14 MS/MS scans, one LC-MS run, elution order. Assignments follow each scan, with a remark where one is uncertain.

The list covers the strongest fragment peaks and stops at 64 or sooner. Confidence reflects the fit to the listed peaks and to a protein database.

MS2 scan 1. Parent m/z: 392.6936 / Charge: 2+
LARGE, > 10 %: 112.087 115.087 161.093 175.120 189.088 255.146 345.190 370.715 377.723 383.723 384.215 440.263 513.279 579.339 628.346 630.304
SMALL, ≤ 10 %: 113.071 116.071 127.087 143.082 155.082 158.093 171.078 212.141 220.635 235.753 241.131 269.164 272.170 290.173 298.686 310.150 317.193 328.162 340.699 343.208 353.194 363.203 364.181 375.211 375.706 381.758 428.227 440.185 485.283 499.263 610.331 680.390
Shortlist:
- GPMAHGSK 0.90
Mods: none
Ion assignments:
428.227: y4+
499.263: y5+
630.304: y6+
364.181: y7++
155.082: b2+
241.131: y5-H2O++
127.087: a2+

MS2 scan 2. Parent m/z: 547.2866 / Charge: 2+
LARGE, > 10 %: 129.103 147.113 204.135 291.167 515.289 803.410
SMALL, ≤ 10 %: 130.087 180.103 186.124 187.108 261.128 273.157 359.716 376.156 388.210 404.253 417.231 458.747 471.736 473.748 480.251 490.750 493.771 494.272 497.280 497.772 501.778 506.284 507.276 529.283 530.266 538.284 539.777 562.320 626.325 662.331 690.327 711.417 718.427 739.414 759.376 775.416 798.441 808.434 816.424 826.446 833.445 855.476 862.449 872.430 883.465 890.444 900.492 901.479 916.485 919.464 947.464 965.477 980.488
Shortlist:
- LM[Oxidation]DRGTISGK 0.90
Mods: oxidation on M2
Ion assignments:
147.113: y1+
204.135: y2+
291.167: y3+
404.253: y4+
562.320: y6+
718.427: y7+
359.716: y7++
833.445: y8+
417.231: y8++
980.488: y9+
490.750: y9++
261.128: b2+
376.156: b3+
690.327: b6+
803.410: b7+
890.444: b8+
947.464: b9+
129.103: y1-H2O+
130.087: y1-NH3+
186.124: y2-H2O+
187.108: y2-NH3+
273.157: y3-H2O+
816.424: y8-NH3+
916.485: y9-CH4SO+
458.747: y9-CH4SO++
626.325: b6-CH4SO+
739.414: b7-CH4SO+
826.446: b8-CH4SO+
872.430: b8-H2O+
883.465: b9-CH4SO+
662.331: a6+
775.416: a7+
862.449: a8+
919.464: a9+
515.289: precursor-CH4SO++
538.284: precursor-H2O++

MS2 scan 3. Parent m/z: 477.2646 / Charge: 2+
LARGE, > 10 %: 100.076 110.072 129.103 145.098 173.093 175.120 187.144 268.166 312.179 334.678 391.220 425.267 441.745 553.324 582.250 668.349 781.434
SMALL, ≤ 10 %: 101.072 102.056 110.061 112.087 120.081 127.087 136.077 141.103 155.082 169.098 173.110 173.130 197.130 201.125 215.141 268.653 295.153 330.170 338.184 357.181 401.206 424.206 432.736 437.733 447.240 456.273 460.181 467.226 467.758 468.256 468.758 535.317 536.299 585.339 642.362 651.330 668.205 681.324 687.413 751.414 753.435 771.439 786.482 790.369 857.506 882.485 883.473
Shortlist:
- ATLDQIHR 0.99
Mods: none
Ion assignments:
175.120: y1+
312.179: y2+
425.267: y3+
553.324: y4+
668.349: y5+
334.678: y5++
781.434: y6+
391.220: y6++
882.485: y7+
441.745: y7++
173.093: b2+
401.206: b4+
295.153: y2-NH3+
536.299: y4-NH3+
268.653: y4-NH3++
651.330: y5-NH3+
432.736: y7-H2O++
155.082: b2-H2O+
268.166: b3-H2O+
145.098: a2+
468.256: precursor-H2O++
187.144: internal-TL-CO
197.130: internal-TL-H2O
215.141: internal-TL
330.170: internal-TLD
357.181: internal-LDQ
101.072: imm. Q
110.072: imm. H
112.087: imm. R-NH3
468.758: precursor-H2O++ isotope

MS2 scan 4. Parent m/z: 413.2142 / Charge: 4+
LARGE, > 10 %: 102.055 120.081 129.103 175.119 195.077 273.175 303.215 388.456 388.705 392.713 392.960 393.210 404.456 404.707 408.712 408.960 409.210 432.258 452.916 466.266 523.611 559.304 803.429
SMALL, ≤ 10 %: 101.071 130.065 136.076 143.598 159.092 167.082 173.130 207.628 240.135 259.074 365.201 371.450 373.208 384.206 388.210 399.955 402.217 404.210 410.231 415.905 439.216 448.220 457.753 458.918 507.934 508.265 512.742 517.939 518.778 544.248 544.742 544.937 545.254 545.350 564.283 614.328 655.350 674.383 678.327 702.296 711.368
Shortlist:
- QM[Oxidation]EKWKEELEKR 0.99
Mods: oxidation on M2
Ion assignments:
175.119: y1+
303.215: y2+
432.258: y3+
545.350: y4+
273.175: y4++
674.383: y5+
803.429: y6+
402.217: y6++
466.266: y7++
559.304: y8++
373.208: y8+++
415.905: y9+++
458.918: y10+++
507.934: y11+++
143.598: y2-NH3++
207.628: y3-H2O++
393.210: y6-H2O++
457.753: y7-NH3++
259.074: b2-NH3+
702.296: b5-NH3+
544.248: b8-H2O++
544.742: b8-NH3++
101.071: a1+
408.712: precursor-H2O++++
408.960: precursor-NH3++++
102.055: imm. E
159.092: imm. W
409.210: precursor-NH3++++ isotope
508.265: y11+++ isotope

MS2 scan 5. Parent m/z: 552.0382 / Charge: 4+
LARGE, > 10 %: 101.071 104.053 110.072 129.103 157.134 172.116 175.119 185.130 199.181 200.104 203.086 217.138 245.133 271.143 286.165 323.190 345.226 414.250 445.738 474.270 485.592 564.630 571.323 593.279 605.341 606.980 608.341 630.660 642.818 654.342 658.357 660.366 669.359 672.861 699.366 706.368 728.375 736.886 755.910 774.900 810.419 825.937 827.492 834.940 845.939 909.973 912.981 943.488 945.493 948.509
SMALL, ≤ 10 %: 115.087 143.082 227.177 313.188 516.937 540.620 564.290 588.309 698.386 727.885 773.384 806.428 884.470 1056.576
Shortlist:
- MIAAGAAAHSDHGRDIIETLR 0.90
Mods: none
Ion assignments:
175.119: y1+
605.341: y10++
706.368: y12++
774.900: y13++
516.937: y13+++
810.419: y14++
540.620: y14+++
845.939: y15++
564.290: y15+++
909.973: y17++
606.980: y17+++
945.493: y18++
630.660: y18+++
654.342: y19+++
245.133: b2+
217.138: a2+
200.104: internal-AAG
271.143: internal-AAGA
313.188: internal-IAAG
104.053: imm. M
110.072: imm. H
564.630: y15+++ isotope
Probable second peptide in the scan: ILHKTDVGGVKIGLDSPEAVR, 4+, precursor 551.82. Ions: b2+ 227.177, y3+ 345.226, y4+ 474.270, y5+ 571.323, y6+ 658.357, y7+ 773.384, y9+ 943.488, y10+ 1056.576

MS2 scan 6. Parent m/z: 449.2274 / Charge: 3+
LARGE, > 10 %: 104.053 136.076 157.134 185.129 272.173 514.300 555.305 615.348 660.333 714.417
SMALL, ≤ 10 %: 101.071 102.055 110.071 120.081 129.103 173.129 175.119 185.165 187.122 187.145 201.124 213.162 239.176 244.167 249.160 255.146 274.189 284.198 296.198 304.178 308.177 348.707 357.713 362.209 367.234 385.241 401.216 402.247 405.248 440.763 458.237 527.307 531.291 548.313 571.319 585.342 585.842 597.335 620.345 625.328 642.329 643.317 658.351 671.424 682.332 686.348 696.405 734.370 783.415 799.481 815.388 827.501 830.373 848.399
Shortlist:
- RFPPGMEEQVR 0.90
Mods: none
Ion assignments:
175.119: y1+
274.189: y2+
402.247: y3+
531.291: y4+
660.333: y5+
848.399: y7+
304.178: b2+
555.305: b5+
686.348: b6+
815.388: b7+
642.329: y5-H2O+
527.307: a5+
658.351: a6+
101.071: imm. Q
102.055: imm. E
104.053: imm. M
120.081: imm. F
Probable second peptide in the scan: ALVTLEPR, 2+, precursor 449.77. Ions: b2+ 185.129, y2+ 272.173, b3+ 284.198, y3+ 401.216, y4+ 514.300, y5+ 615.348, y6+ 714.417, y7+ 827.501

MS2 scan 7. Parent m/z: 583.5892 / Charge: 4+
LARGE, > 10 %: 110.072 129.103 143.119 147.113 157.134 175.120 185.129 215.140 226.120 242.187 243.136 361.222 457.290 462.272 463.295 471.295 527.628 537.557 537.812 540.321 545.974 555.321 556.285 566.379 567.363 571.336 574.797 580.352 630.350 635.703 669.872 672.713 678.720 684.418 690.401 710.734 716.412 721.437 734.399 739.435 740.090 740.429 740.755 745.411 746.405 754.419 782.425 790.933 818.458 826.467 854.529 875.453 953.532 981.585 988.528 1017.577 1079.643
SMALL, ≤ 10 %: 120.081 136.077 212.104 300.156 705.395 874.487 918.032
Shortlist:
- LAIEAFKQRDPNKVHIPNIK 0.90
Mods: none
Ion assignments:
147.113: y1+
471.295: y4+
721.437: y6+
361.222: y6++
580.352: y10++
635.703: y16+++
1017.577: y17++
678.720: y17+++
716.412: y18+++
537.557: y18++++
740.090: y19+++
555.321: y19++++
185.129: b2+
874.487: b15++
129.103: y1-H2O+
242.187: y2-H2O+
157.134: a2+
110.072: imm. H
120.081: imm. F
537.812: y18++++ isotope
740.429: y19+++ isotope

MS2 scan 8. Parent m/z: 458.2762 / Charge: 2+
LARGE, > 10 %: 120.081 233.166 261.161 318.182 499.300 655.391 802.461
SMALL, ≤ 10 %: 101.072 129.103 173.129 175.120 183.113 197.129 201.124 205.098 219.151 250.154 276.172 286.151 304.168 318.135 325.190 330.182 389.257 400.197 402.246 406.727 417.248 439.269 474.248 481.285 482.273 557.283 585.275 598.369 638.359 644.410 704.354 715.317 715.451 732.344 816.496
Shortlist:
- LFGVPVQR 0.99
Mods: none
Ion assignments:
175.120: y1+
402.246: y3+
499.300: y4+
250.154: y4++
598.369: y5+
655.391: y6+
802.461: y7+
261.161: b2+
318.182: b3+
417.248: b4+
286.151: y2-NH3+
482.273: y4-NH3+
638.359: y6-NH3+
233.166: a2+
389.257: a4+
197.129: internal-VP
205.098: internal-FG
304.168: internal-FGV
325.190: internal-PVQ
101.072: imm. Q
120.081: imm. F

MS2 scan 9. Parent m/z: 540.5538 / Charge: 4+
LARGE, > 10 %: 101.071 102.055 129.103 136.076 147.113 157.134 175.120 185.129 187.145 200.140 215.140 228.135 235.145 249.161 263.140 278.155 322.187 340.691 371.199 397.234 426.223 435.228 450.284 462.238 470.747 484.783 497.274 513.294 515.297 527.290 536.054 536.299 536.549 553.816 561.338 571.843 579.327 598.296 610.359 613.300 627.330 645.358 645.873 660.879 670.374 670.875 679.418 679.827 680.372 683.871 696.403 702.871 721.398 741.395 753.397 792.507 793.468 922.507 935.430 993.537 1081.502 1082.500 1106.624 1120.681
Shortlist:
- PTREEKQAILAELTEKFR 0.99
Mods: none
Ion assignments:
175.120: y1+
322.187: y2+
450.284: y3+
579.327: y4+
680.372: y5+
340.691: y5++
397.234: y6++
922.507: y7+
993.537: y8+
497.274: y8++
1106.624: y9+
553.816: y9++
610.359: y10++
645.873: y11++
613.300: b5+
741.395: b6+
371.199: b6++
435.228: b7++
470.747: b8++
527.290: b9++
683.871: b12++
426.223: b7-H2O++
462.238: b8-NH3++
536.054: precursor-H2O++++
536.299: precursor-NH3++++
157.134: internal-AI-CO
185.129: internal-AI
187.145: internal-LT-CO
215.140: internal-LT
101.071: imm. Q
102.055: imm. E
536.549: precursor-NH3++++ isotope

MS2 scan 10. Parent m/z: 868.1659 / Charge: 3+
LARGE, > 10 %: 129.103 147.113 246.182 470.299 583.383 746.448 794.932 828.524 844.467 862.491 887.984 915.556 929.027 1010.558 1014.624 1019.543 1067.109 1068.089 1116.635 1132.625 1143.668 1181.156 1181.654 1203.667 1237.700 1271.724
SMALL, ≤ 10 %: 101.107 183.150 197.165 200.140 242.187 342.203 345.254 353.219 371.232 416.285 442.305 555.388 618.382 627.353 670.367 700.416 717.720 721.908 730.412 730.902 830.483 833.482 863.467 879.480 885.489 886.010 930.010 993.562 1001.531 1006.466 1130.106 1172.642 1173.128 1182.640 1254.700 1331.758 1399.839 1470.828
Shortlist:
- KIEVIYSGELAKQEVSPITTAVVK 0.99
Mods: none
Ion assignments:
147.113: y1+
246.182: y2+
345.254: y3+
416.285: y4+
618.382: y6+
828.524: y8+
915.556: y9+
1014.624: y10+
1143.668: y11+
1271.724: y12+
1399.839: y13+
700.416: y13++
929.027: y18++
1010.558: y19++
1067.109: y20++
1116.635: y21++
1181.156: y22++
1237.700: y23++
242.187: b2+
371.232: b3+
470.299: b4+
583.383: b5+
746.448: b6+
833.482: b7+
1019.543: b9+
1132.625: b10+
1203.667: b11+
1331.758: b12+
730.412: b13++
794.932: b14++
844.467: b15++
887.984: b16++
129.103: y1-H2O+
1254.700: y12-NH3+
627.353: y12-H2O++
1172.642: y22-NH3++
353.219: b3-H2O+
1001.531: b9-H2O+
721.908: b13-NH3++
879.480: b16-NH3++
101.107: a1+
442.305: a4+
555.388: a5+
862.491: precursor-NH3+++
200.140: internal-AK
342.203: internal-IEV
1181.654: y22++ isotope

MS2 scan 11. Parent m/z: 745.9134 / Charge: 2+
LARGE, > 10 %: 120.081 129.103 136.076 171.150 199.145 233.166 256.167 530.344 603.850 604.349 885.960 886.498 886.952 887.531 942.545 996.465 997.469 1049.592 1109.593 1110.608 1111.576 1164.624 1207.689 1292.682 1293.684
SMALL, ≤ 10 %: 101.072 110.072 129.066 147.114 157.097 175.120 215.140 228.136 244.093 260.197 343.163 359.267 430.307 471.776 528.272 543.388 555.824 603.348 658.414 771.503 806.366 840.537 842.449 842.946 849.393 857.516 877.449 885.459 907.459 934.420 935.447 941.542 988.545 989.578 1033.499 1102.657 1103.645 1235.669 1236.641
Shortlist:
- VVGADYDLDLAVLK 0.99
Mods: none
Ion assignments:
147.114: y1+
260.197: y2+
359.267: y3+
430.307: y4+
543.388: y5+
658.414: y6+
771.503: y7+
1049.592: y9+
1164.624: y10+
1235.669: y11+
1292.682: y12+
199.145: b2+
256.167: b3+
129.103: y1-H2O+
171.150: a2+
228.136: internal-VGA
244.093: internal-GAD
343.163: internal-VGAD
136.076: imm. Y
1293.684: y12+ isotope

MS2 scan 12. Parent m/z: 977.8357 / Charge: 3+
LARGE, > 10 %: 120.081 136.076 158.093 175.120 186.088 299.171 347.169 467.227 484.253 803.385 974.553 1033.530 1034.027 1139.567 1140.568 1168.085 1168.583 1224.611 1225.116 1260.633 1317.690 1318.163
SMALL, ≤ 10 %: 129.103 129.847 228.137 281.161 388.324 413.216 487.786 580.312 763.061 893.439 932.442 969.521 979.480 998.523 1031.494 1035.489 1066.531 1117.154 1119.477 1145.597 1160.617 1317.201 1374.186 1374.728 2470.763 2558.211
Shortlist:
- NALNALGPDNIYERVFIVEPLMDGDR 0.90
Mods: none
Ion assignments:
175.120: y1+
347.169: y3+
803.385: y7+
1031.494: y9+
1033.530: y17++
1139.567: y19++
1168.085: y20++
1224.611: y21++
186.088: b2+
299.171: b3+
413.216: b4+
484.253: b5+
281.161: b3-H2O+
467.227: b5-NH3+
580.312: b6-NH3+
158.093: a2+
120.081: imm. F
136.076: imm. Y
1034.027: y17++ isotope

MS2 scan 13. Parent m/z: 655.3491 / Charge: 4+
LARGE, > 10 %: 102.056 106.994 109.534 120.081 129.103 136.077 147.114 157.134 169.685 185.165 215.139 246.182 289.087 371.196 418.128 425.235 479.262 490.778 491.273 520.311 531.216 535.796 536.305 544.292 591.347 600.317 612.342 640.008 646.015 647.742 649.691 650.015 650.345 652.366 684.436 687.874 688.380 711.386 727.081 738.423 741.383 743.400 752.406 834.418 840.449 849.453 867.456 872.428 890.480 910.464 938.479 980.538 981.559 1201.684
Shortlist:
- TGKDPLEVFEQAMKNVM[Oxidation]PVLEVK 0.60
- TGKDPLEVFEQAM[Oxidation]KNVMPVLEVK 0.30
Localization is not certain.
Ion assignments (top candidate):
147.114: y1+
246.182: y2+
684.436: y6+
652.366: y11++
687.874: y12++
612.342: b6+
741.383: b7+
371.196: b7++
840.449: b8+
129.103: y1-H2O+
743.400: y13-NH3++
102.056: imm. E
120.081: imm. F
688.380: y12++ isotope

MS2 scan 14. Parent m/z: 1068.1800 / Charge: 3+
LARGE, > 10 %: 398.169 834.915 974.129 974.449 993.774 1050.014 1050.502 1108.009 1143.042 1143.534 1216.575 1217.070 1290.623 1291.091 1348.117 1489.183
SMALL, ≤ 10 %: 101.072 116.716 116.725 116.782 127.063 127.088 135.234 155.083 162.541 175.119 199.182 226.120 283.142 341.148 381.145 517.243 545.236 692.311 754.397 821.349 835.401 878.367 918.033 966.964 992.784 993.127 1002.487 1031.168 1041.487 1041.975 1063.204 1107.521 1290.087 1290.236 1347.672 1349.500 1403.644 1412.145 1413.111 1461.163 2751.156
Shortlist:
- LIGPQDFFADPAFDQARQMANEIASYMR 0.90
Mods: none
Ion assignments:
175.119: y1+
834.915: y14++
1050.014: y18++
1107.521: y19++
1143.042: y20++
1216.575: y21++
1290.087: y22++
1041.487: y18-NH3++
754.397: b7-NH3+
199.182: a2+
101.072: imm. Q

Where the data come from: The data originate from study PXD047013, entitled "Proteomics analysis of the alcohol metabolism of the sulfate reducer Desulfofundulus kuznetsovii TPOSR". This one is from Desulfofundulus sp. TPOSR. Recorded for this sample: strain: TPOSR (DSM 110707); genome: GCF_011393055.1; material: cells; treatment: lactate (20 mM) as electron donor; time: mid-exponential phase. Enzymatic digestion was performed using trypsin. Instrument: Orbitrap Exploris 480, HCD.